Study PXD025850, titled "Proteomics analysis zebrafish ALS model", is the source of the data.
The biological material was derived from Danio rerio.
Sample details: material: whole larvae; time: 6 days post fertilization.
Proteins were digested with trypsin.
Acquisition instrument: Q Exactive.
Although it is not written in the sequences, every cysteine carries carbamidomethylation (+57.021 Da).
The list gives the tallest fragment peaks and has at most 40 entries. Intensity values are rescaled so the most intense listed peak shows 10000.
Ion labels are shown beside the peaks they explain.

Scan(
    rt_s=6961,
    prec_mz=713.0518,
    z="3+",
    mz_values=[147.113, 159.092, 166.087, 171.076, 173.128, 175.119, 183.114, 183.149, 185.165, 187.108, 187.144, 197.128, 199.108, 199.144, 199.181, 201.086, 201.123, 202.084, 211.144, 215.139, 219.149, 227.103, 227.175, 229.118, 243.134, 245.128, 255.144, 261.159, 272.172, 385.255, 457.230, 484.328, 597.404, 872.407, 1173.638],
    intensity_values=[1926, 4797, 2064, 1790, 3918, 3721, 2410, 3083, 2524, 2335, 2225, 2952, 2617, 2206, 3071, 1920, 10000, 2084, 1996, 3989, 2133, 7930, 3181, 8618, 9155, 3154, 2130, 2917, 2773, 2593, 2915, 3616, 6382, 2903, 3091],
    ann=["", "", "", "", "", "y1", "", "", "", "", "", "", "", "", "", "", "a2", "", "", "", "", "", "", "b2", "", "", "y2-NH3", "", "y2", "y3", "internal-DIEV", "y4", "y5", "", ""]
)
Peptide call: LDIEVPEINTSDVDIVLPR
Chance of being right: 0.90
Mods: none
Elemental formula: C94H157N23O33
Precursor error: +1.0 ppm
Explained intensity: 34%
Bond coverage: 6 of 18
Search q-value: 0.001
From protein: Periaxin (prx, A0AB32T901)
Protein positions: 547-565
Species: Danio rerio
Measured neutral mass: 2136.134 Da